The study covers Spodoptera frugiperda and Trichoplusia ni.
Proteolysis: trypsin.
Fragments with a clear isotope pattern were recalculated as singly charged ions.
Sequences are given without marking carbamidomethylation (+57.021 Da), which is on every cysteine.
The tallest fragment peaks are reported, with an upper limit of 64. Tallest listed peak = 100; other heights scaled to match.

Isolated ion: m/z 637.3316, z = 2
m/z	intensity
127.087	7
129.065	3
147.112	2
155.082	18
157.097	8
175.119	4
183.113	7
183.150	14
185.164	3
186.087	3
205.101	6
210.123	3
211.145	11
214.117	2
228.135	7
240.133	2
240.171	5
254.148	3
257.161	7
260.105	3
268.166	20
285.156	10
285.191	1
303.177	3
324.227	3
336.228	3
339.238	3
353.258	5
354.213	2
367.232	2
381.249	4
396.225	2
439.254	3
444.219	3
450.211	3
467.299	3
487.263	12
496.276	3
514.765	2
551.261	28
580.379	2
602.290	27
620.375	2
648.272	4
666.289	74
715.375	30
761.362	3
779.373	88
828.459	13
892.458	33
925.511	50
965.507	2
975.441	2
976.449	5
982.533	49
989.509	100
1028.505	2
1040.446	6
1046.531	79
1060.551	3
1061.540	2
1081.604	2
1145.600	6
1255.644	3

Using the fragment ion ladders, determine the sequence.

The neutral mass of the precursor (m/z 637.3316, 2+) is 1272.649 Da.

y series from the C-terminal end, starting value H2O + H+ (19.018):
y1 175.119: +156.101 = R
y2 303.177: +128.058 = Q
y3 450.211: +147.034 = M(+15.99)
y4 551.261: +101.050 = T
y5 666.289: +115.028 = D
y6 779.373: +113.084 = L/I
y7 892.458: +113.085 = L/I
y8 989.509: +97.051 = P
y9 1046.531: +57.022 = G
y10 1145.600: +99.069 = V
Subtracting the last y ion from MH+: 128.06 = possibly Q, or A + G (order not shown)

b series from the N-terminal end, starting value H+ (1.007):
b(n) 129.065: +128.058 = possibly Q, or A + G (order not shown)
b(n) 228.135: +99.070 = V
b(n) 285.156: +57.021 = G

Reading, N- to C-terminus: <128.058>VGPLLDTM[Oxidation]QR (unresolved stretches are given as masses). L stands for leucine or isoleucine, which have the same mass.

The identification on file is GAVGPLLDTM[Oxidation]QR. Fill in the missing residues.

GA weighs 128.059, for the gap of 128.058.
Calculated mass 1272.650 Da; observed 1272.649 Da.

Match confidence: 99%
Interpreted peaks:
y1: 175.119
y2: 303.177
y3: 450.211
y4: 551.261
y5: 666.289
y6: 779.373
y7: 892.458
y8: 989.509
y9: 1046.531
y10: 1145.600
b2: 129.065
b3: 228.135
b4: 285.156
y4-CH4SO: 487.263
y5-CH4SO: 602.290
y5-H2O: 648.272
y6-CH4SO: 715.375
y6-H2O: 761.362
y7-CH4SO: 828.459
y8-CH4SO: 925.511
y9-CH4SO: 982.533
y9-H2O++: 514.765
y10-CH4SO: 1081.604
b3-H2O: 210.123
a4: 257.161
internal GP-CO: 127.087
internal GP: 155.082
internal VG: 157.097
internal PL-CO: 183.150
internal PL: 211.145
internal VGP: 254.148
internal GPL: 268.166
internal PLL: 324.227
internal VGPL: 367.232
internal GPLL: 381.249
internal PLLD: 439.254